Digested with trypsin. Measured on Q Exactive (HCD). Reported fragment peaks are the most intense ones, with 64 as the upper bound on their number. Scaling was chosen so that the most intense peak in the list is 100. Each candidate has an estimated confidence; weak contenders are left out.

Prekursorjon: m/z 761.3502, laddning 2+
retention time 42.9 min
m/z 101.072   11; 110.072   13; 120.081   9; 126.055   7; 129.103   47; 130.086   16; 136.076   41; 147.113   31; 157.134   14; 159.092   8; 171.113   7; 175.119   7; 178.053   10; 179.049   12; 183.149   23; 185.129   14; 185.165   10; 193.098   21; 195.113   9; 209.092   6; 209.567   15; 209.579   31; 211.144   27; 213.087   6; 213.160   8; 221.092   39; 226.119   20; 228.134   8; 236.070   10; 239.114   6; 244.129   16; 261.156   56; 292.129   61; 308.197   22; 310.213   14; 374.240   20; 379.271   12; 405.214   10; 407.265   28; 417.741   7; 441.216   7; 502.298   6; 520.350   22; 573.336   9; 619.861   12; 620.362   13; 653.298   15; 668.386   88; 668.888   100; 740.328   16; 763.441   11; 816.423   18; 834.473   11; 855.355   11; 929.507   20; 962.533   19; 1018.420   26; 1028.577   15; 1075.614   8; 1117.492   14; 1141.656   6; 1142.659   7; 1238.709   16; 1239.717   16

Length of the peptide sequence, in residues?
The peptide is 13 residues long.

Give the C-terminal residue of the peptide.
Lysine (K)

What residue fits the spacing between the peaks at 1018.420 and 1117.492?
The separation is 99.072, consistent with valine (V) at residue mass 99.068.

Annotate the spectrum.
147.11 (y1 +K) | 441.22 (y3 +YM) | 653.30 (y5 +PD) | 740.33 (y6 +S) | 855.36 (y7 +D) | 1018.42 (y8 +Y) | 1117.49 (y9 +V) | 221.09 (b2 +GY) | 292.13 (b3 +A) | 405.21 (b4 +L) | 129.10 (y1-H2O) | 130.09 (y1-NH3) | 193.10 (a2) | 136.08 (Y immonium)

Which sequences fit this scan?
GYALVYDSPDYMK (99%)
Looks chimeric with: LAPPLVINEAQINK [z=2] - 185.13 (b2) | 261.16 (y2) | 374.24 (y3) | 502.30 (y4) | 573.34 (y5) | 816.42 (y7) | 929.51 (y8) | 1028.58 (y9) | 1141.66 (y10) | 1238.71 (y11)